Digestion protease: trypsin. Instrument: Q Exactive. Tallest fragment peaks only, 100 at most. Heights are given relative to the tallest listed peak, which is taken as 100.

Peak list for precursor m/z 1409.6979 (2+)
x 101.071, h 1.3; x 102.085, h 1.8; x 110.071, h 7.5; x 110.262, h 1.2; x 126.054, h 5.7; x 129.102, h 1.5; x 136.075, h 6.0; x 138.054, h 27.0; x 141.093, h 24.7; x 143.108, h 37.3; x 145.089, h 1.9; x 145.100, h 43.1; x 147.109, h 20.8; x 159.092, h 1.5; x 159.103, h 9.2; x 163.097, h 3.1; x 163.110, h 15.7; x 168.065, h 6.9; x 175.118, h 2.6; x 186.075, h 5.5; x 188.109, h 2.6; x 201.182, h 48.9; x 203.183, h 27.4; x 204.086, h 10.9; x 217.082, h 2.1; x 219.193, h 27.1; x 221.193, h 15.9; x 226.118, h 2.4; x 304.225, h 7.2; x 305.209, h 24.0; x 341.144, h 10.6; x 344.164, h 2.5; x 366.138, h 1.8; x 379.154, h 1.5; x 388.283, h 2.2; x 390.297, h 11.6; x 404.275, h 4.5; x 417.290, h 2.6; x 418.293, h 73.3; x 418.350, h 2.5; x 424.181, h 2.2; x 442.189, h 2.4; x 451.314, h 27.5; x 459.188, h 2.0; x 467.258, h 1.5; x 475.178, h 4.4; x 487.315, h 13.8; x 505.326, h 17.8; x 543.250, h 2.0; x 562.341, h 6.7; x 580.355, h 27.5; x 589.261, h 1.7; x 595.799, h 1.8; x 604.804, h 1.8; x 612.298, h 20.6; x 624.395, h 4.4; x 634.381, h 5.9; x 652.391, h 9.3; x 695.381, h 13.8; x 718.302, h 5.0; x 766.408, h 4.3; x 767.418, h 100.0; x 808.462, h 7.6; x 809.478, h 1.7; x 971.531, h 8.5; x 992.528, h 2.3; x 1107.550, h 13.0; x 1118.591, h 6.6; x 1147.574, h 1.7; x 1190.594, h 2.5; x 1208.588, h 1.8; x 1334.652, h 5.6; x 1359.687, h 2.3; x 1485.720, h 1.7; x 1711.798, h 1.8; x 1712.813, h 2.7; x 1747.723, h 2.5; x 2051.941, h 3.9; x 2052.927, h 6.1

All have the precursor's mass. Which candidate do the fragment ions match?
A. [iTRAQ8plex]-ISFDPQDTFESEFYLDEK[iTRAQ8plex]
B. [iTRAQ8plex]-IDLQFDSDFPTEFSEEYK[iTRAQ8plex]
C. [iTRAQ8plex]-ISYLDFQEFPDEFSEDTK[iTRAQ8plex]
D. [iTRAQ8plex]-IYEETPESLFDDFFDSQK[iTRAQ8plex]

A, peptide [iTRAQ8plex]-ISFDPQDTFESEFYLDEK[iTRAQ8plex]. Matches among the b and y ions: 15 for A, 3 for B, 3 for C and 3 for D.

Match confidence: 99%
Peaks accounted for: 767.418: b4, 418.293: b1, 580.355: y2, 451.314: y1, 305.209: tag ion, 505.326: b2, 695.381: y3, 487.315: b2-H2O, 1107.550: b7, 390.297: a1, 341.144: int(DPQ), 652.391: b3, 971.531: y5, 808.462: y4, 562.341: y2-H2O, 1118.591: y6, 2052.927: y14 13C, 136.075: Y immonium, 634.381: b3-H2O, 1334.652: y8, 718.302: int(PQDTFE), 624.395: a3, 2051.941: y14, 1712.813: y11 13C, 1190.594: b8-H2O, 442.189: int(PQDT), 226.118: int(PQ), 992.528: b6, 217.082: int(DT), 1208.588: b8, 1711.798: y11, 101.071: Q immonium